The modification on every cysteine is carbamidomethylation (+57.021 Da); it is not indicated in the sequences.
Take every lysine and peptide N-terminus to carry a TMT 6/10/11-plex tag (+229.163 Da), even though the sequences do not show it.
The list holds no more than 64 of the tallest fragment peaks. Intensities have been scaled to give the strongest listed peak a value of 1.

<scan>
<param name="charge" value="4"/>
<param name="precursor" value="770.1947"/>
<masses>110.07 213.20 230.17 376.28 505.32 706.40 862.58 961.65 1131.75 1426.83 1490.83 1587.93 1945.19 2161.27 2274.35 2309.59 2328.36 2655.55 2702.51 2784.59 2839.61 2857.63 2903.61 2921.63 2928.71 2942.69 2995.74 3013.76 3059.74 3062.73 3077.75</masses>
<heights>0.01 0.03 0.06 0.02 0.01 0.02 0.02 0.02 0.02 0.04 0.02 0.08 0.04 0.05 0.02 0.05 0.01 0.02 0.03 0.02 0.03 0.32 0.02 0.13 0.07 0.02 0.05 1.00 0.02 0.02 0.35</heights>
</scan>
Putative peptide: EGM(ox)QLISEKPETEAVVKEK
Confidence: 0.90
PTMs: oxidation on M3
Chemical formula: C124[13C]16H237N27[15N]4O42S
Intensity explained: 29%
Bonds covered: 9 of 18
Taxon: Homo sapiens
Labelled peaks:
- whole tag, 230.17
- y1, 376.28
- y2, 505.32
- y3, 862.58
- y4, 961.65
- y6, 1131.75
- b9-CH4SO, 1426.83
- b9, 1490.83
- y10, 1587.93
- y11, 1945.19
- y13, 2161.27
- y14, 2274.35
- y18-CH4SO, 2655.55
- precursor, 3077.75

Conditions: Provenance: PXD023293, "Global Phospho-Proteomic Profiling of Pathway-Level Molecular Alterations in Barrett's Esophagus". In terms of species, the sample is from Homo sapiens. Sample details: material: esophageal biopsy; multiplexed: Barrett's esophagus, paired adjacent normal and non-Barrett's control biopsies. The proteins underwent trypsin digestion. Spectra were acquired on Q Exactive HF-X. Fragment m/z values are singly charged equivalents where a charge could be assigned, and as recorded otherwise.